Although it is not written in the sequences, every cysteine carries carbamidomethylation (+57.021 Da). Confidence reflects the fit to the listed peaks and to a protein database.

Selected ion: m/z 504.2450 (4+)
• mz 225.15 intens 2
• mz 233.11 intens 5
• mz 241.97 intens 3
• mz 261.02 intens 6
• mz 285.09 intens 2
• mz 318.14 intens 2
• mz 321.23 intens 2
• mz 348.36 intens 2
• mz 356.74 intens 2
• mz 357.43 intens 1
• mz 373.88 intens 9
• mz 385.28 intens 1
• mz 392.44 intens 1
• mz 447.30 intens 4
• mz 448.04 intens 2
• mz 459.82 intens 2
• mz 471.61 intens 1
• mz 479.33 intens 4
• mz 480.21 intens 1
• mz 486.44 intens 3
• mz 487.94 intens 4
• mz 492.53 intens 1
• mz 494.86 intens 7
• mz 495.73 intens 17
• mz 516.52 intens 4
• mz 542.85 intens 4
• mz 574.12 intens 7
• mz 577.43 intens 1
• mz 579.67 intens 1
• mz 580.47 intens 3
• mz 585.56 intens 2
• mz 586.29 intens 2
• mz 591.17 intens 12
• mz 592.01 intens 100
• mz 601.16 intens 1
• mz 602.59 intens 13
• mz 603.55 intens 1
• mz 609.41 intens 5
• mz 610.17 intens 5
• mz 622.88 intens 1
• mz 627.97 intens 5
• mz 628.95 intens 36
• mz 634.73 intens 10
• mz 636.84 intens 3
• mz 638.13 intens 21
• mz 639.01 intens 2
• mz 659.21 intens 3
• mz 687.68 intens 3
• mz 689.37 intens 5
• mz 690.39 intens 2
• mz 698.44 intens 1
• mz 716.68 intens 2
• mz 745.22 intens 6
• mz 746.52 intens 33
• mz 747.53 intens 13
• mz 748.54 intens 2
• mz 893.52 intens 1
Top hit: EAGGGGVGGPGAKSAAQAAAQTNS
Estimated confidence: tentative
Measured neutral mass: 2012.951 Da
Ion assignments: 591.17 y6; 638.13 y14^2

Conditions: Biological source: Homo sapiens. Conditions of this sample: genotype: G6PD site-specific acetyl-lysine K432; extract: in-gel trypsin digest of G6PD band. Protein digestion was performed with trypsin. The instrument in this experiment was LTQ Orbitrap; ions were fragmented by CID. Fragment tolerance: 0.5 m/z.